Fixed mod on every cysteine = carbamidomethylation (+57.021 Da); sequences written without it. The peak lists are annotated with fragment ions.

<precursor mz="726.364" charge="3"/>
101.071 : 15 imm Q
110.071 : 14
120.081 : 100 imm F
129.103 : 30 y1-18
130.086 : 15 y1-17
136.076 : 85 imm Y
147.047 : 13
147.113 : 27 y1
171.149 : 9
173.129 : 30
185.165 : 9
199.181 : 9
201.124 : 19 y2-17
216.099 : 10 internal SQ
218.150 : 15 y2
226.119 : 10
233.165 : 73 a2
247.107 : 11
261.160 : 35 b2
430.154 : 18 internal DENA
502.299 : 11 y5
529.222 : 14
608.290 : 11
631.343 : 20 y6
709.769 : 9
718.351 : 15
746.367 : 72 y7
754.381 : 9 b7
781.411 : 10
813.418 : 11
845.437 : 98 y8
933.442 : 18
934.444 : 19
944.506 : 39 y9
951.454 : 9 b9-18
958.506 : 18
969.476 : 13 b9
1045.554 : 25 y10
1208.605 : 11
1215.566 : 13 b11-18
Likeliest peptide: FLGTSTFSQYTVVDENAVAK
Certainty: 99%
Could also be: none
Modified residues: none; Intensity explained: 76%; Cleavages seen: 11 of 19; Source protein: All-trans-retinol dehydrogenase [NAD(+)] ADH1B (ADH1B, P00325); Organism: Homo sapiens

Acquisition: The sample was taken from Homo sapiens. The sample: method: Q Exactive, LC-MS/MS. Frag. method: HCD.